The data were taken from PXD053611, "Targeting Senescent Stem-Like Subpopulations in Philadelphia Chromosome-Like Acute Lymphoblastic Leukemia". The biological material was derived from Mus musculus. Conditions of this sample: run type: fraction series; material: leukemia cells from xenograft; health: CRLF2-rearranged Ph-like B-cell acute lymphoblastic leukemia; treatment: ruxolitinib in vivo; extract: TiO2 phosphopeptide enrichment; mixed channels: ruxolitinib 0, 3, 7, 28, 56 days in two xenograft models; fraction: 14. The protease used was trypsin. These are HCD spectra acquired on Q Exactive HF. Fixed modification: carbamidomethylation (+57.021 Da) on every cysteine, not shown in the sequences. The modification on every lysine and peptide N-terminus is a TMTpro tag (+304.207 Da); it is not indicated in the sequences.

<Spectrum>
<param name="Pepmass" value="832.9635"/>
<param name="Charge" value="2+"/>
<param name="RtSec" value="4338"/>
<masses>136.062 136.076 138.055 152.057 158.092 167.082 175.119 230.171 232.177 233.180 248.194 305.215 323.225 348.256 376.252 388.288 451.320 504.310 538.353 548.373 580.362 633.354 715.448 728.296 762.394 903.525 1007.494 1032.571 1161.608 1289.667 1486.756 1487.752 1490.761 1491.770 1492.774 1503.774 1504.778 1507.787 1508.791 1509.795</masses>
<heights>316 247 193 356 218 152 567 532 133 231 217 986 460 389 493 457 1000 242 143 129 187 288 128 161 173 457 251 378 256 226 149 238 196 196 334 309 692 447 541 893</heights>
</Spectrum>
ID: AQEESTGLLSGLR - confident
Modifications: only the fixed ones | Elemental formula: C64[13C]7H122N18[15N]2O25 | Theoretical neutral mass: 1663.9066 Da | Matched intensity: 36% | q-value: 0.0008 | From protein: General transcription factor IIH subunit 4 (Gtf2h4, O70422) | Taxon: Mus musculus | Observed mass: 1663.912 Da | Residues whose order the peaks leave open: S5-T6, L8-L12
Peak annotations: 158.09 y1-NH3, 175.12 y1, 305.22 tag ion, 348.26 a1, 376.25 b1, 504.31 b2, 633.35 b3, 715.45 y7, 762.39 b4, 903.53 y9, 1007.49 b7, 1032.57 y10, 1161.61 y11, 1289.67 y12